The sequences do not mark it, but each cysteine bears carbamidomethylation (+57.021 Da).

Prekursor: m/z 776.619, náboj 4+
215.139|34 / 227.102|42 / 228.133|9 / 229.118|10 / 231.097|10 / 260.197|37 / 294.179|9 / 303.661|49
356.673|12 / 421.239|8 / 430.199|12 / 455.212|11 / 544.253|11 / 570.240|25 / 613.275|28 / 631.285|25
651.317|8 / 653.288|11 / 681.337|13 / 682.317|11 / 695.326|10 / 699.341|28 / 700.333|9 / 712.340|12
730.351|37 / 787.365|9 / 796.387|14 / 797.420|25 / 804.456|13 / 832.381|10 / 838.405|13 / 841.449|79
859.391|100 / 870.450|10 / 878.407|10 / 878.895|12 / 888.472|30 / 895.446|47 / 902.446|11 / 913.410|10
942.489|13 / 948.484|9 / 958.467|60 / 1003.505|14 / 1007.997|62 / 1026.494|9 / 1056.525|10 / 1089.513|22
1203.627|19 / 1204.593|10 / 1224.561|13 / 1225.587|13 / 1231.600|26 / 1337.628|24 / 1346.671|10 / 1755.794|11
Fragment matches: [(260.197, "y2"), (888.472, "y7"), (1003.505, "y8"), (1231.600, "y10"), (838.405, "y14 2+"), (1007.997, "y17 2+"), (544.253, "b5"), (631.285, "b6"), (730.351, "b7"), (859.391, "b8"), (430.199, "b8 2+"), (958.467, "b9"), (1089.513, "b10"), (455.212, "b4-H2O"), (613.275, "b6-H2O"), (712.340, "b7-H2O"), (356.673, "b7-H2O 2+"), (215.139, "internal-TI"), (227.102, "internal-PE"), (229.118, "internal-VE"), (570.240, "internal-PELDD")]
Best hit: HTSFASVEVMPELDDTIEVDIRDEDIK
Estimated confidence: very likely
Intensity explained: 52%
Bond coverage: 11 of 26
Source protein: Peptide chain release factor 2 (prfB, A0AAX1K595)
Position in protein: 211-237
Organism: Streptococcus mutans
Order not shown by the fragments: H1-A5, P11-L13, D14-I17, E18-V19, I21-D25, I26-K27

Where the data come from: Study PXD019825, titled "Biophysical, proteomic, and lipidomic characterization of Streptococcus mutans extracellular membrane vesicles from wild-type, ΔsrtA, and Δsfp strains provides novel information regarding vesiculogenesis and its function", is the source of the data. organism=Streptococcus mutans serotype C. Sample conditions: material: cytoplasmic membrane; medium: Terleckyj defined medium; genotype: wild type. The digesting enzyme was trypsin. MS used: Q Exactive HF.